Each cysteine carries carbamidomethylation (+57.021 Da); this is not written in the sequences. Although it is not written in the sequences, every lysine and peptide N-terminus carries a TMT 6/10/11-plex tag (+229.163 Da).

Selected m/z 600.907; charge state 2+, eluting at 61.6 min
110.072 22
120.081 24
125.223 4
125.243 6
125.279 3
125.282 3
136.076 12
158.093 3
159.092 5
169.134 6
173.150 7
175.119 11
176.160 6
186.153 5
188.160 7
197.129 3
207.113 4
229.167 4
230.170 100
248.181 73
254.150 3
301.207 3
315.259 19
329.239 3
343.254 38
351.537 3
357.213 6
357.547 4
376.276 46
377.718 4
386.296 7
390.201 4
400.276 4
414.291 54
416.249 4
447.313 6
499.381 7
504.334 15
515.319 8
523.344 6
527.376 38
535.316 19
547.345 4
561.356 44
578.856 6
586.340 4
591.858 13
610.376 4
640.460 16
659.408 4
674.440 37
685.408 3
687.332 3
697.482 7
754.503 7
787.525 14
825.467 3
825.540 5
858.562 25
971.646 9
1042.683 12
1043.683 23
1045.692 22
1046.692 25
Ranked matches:
  LAILGGAK [secure, 99%]
Mods: only the fixed ones; Formula: C50[13C]8H103N11[15N]2O13; Calculated monoisotopic mass: 1199.8007 Da; Termini: one end was not made by the enzyme
Annotated peaks:
cleaved tag	230.170
b2	414.291
y1	376.276
y4	561.356
b3	527.376
b1	343.254
y5	674.440
y7	858.562
a1	315.259
b4	640.460
y3	504.334
y6	787.525
a2	386.296
b6	754.503
a3	499.381
b5	697.482
y2	447.313
b7	825.540

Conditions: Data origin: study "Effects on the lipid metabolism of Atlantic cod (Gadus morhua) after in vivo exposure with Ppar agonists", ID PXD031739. Sample origin: Gadus morhua. Liver lysed in urea, trypsin digested, TMT 10-plex labelled, high-pH reversed-phase fractionated into 8 fractions, 2-hour nano-LC gradient, Q Exactive HF. Conditions of this sample: material: liver. Protease for the digest: trypsin. Fragmentation: HCD.